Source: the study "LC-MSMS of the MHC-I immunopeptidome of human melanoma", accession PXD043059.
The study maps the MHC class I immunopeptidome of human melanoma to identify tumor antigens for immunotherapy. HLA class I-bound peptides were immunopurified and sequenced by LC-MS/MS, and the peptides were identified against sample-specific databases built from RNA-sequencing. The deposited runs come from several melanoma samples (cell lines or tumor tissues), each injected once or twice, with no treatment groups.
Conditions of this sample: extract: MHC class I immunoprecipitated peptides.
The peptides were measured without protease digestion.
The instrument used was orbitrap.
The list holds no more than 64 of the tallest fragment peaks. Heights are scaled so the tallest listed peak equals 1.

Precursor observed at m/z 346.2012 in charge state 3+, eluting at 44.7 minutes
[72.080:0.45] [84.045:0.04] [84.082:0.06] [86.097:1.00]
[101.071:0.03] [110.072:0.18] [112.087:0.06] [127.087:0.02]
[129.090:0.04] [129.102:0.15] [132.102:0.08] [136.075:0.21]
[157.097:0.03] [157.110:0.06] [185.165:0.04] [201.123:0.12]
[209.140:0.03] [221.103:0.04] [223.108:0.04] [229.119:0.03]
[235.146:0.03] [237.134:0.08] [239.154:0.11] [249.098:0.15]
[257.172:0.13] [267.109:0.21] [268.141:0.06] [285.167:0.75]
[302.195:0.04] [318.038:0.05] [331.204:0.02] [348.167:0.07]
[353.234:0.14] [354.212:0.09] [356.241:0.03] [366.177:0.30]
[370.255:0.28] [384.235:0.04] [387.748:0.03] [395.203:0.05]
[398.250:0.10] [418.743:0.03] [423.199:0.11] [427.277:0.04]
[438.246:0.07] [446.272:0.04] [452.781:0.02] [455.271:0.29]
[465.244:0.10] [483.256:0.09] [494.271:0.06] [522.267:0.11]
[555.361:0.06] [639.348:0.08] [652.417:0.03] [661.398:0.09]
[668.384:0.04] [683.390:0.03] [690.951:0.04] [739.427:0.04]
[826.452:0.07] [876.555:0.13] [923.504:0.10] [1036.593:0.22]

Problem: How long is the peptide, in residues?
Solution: 9 residues.

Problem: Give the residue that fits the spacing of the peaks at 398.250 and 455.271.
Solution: The spacing of 57.021 matches glycine (G), whose residue mass is 57.021.

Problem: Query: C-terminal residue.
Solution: Valine, written V.

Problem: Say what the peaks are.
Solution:
y3: 354.21
y4: 483.26
y6: 639.35
b2: 285.17
b3: 398.25
b4: 455.27
b6: 683.39
y4-H2O: 465.24
b2-NH3: 268.14
b4-NH3: 438.25
a2: 257.17
a3: 370.26
a4: 427.28
prec: 1036.59
internal-GV-CO: 129.10
internal-GV: 157.10
internal-VE-CO: 201.12
internal-HV-CO: 209.14
internal-VE: 229.12
internal-HV: 237.13
internal-EH-H2O: 249.10
internal-EH: 267.11
internal-VEH-H2O: 348.17
internal-VEH: 366.18
internal-GVEH: 423.20
imm(V): 72.08
imm(E-H2O): 84.05
imm(L/I): 86.10
imm(Q): 101.07
imm(H): 110.07
imm(R-NH3): 112.09

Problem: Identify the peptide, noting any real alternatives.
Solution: RQIGVEHVV - almost certain, 99%

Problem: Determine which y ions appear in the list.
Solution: y3, y4 and y6.

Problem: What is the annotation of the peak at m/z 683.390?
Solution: The signal at m/z 683.390 corresponds to b6, namely the first 6 residues (RQIGVE), charge 1+.